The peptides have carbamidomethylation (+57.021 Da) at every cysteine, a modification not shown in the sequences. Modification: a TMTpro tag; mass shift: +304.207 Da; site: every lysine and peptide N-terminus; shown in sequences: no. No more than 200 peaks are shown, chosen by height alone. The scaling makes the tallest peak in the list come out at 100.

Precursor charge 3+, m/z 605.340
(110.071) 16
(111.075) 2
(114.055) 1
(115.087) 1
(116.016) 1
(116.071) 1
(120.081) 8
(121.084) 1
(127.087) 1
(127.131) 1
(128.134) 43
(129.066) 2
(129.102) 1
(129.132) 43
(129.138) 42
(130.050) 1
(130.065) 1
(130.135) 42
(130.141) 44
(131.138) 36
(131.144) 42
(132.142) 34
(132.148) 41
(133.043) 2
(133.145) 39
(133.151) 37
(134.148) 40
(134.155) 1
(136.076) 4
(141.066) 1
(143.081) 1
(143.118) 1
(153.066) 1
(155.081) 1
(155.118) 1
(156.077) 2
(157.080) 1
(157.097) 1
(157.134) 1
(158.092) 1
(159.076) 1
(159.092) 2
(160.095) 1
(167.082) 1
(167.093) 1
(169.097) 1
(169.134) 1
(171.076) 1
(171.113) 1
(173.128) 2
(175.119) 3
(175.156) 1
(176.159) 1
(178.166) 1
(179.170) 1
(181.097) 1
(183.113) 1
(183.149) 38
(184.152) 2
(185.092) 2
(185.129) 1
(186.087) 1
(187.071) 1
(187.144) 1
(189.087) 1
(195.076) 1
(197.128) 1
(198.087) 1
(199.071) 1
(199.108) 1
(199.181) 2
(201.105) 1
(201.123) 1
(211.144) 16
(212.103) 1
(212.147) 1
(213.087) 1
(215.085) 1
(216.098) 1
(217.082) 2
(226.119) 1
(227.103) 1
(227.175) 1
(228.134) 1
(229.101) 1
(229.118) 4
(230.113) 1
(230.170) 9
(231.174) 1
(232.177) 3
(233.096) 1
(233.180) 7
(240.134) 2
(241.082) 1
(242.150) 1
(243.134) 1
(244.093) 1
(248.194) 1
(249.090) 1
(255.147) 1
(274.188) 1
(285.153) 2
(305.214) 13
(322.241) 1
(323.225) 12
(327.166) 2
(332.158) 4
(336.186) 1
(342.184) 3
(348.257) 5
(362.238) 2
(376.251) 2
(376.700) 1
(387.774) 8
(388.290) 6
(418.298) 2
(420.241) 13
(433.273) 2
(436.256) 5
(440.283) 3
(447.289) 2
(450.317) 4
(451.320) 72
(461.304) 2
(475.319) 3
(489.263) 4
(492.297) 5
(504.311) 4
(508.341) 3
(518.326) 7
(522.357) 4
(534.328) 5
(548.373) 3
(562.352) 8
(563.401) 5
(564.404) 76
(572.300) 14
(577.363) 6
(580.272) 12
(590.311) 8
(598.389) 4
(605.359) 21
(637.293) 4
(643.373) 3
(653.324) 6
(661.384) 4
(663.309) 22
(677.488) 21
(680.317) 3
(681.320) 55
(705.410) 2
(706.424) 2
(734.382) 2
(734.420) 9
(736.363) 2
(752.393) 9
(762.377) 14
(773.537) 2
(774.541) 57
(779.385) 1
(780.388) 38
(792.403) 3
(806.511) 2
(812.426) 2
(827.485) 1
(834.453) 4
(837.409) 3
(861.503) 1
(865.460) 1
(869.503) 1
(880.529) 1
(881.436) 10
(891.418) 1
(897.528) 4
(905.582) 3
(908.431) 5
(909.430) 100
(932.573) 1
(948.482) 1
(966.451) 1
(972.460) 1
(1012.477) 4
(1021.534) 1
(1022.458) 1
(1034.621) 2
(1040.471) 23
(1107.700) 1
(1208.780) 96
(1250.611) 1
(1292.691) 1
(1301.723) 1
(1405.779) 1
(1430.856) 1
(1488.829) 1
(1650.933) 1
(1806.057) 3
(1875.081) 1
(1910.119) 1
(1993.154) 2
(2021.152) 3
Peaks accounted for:
909.430: b5
564.404: y2
451.320: y1
774.541: y4
681.320: b3
130.141: tag reporter
129.132: tag reporter
128.134: tag reporter
130.135: tag reporter
129.138: tag reporter
131.144: tag reporter
132.148: tag reporter
134.148: tag reporter
133.145: tag reporter
780.388: b4
183.149: PI-CO internal
133.151: tag reporter
131.138: tag reporter
132.142: tag reporter
1040.471: b6
663.309: b3-H2O
677.488: y3
211.144: PI internal
762.377: b4-H2O
420.241: b1
305.214: whole tag
580.272: b2
881.436: a5
752.393: a4
387.774: y4++
653.324: a3
1012.477: a6
229.118: VE internal
905.582: y5
342.184: MPI internal
133.043: imm. C(cam)
184.152: PI-CO internal isotope
173.128: TV-CO internal
199.181: IL-CO internal
1034.621: y6
201.123: TV internal
201.105: MP-CO internal
891.418: b5-H2O
212.147: PI internal isotope
1022.458: b6-H2O
183.113: TV-H2O internal
1250.611: b8
127.131: tag reporter
229.101: MP internal
227.175: IL internal
134.155: tag reporter
Sequence: DCTVEMPILK
Est. probability: 99%
Molecular formula: C67[13C]14H138N14[15N]4O23S2; Monoisotopic mass: 1812.9975 Da; Matched intensity: 71%; Bonds covered: 9 of 9; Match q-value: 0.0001

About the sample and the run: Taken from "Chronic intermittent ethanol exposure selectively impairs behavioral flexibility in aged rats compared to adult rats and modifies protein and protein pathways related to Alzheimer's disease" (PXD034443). Sample from Rattus norvegicus. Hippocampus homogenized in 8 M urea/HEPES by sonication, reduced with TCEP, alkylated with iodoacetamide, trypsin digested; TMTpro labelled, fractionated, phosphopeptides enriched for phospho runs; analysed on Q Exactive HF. Experimental condition: material: hippocampus; time: aged (70 weeks old at start); tmt mix: ethanol gavage and water gavage rats; fraction: 3. The proteins were cleaved with trypsin. MS instrument: Q Exactive HF.